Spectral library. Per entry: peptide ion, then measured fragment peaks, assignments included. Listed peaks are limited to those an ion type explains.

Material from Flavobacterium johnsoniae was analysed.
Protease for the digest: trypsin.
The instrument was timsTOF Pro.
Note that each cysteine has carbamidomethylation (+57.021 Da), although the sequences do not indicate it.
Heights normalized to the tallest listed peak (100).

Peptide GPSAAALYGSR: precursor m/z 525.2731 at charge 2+
992.518/22 = y10,
895.465/56 = y9,
808.431/14 = y8,
737.392/38 = y7,
666.357/100 = y6,
595.312/44 = y5,
568.309/7 = b7,
550.293/8 = b7-18,
540.313/2 = a7,
516.768/10 = precursor-17^2+,
516.267/8 = precursor-18^2+,
482.237/42 = y4,
313.150/11 = b4,
256.127/6 = internal PSA
Conf.: 99%

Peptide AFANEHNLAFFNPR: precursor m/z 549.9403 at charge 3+
1429.704/87 = y12,
1115.540/6 = b10,
978.515/35 = y8,
968.458/10 = b9,
784.339/10 = b7,
751.391/25 = y6,
706.848/7 = y12-17^2+,
680.350/100 = y5,
679.831/13 = y11^2+,
671.323/6 = y11-17^2+,
622.813/6 = y10^2+,
558.292/16 = y9^2+,
533.281/31 = y4,
272.172/5 = y2
Conf.: 99%